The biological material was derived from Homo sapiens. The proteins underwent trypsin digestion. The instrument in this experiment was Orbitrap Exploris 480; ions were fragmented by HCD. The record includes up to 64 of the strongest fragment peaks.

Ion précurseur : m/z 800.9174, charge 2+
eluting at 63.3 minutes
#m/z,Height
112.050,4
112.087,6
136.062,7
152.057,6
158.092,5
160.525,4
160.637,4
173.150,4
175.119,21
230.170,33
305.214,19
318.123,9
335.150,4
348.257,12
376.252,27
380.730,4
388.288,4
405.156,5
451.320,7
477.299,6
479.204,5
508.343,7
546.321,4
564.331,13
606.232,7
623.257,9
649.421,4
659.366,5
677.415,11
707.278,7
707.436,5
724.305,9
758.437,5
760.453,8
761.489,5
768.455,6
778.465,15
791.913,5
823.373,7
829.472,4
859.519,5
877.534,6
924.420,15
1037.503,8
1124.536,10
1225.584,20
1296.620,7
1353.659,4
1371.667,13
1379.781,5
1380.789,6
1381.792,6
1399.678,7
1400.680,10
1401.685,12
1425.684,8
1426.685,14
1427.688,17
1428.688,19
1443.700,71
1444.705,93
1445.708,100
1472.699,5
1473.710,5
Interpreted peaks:
376.252 → b1+
175.119 → y1+
1225.584 → y12+
305.214 → intact tag
924.420 → y9+
778.465 → b5+
564.331 → b3+
348.257 → a1+
677.415 → b4+
1124.536 → y11+
623.257 → y6+
724.305 → y7+
318.123 → y2-NH3+
760.453 → b5-H2O+
1037.503 → y10+
606.232 → y6-NH3+
707.278 → y7-NH3+
823.373 → y8+
477.299 → b2+
877.534 → b6+
112.087 → R-NH3 immonium
791.913 → precursor-H2O++
479.204 → y4+
158.092 → y1-NH3+
859.519 → b6-H2O+
405.156 → y3-NH3+
546.321 → b3-H2O+
649.421 → a4+
335.150 → y2+
Leading candidate: (+304.21)-ATSITVTGSGSC(+57.02)R, secure, 99%
Mods: a TMTpro tag on the N-terminus and carbamidomethylation on C12 | Elemental formula: C58[13C]7H114N18[15N]2O24S | Calculated mass: 1599.8211 Da | Precursor mass error: -0.5 ppm | Explained intensity: 36% | Cleavages seen: 10 of 12 | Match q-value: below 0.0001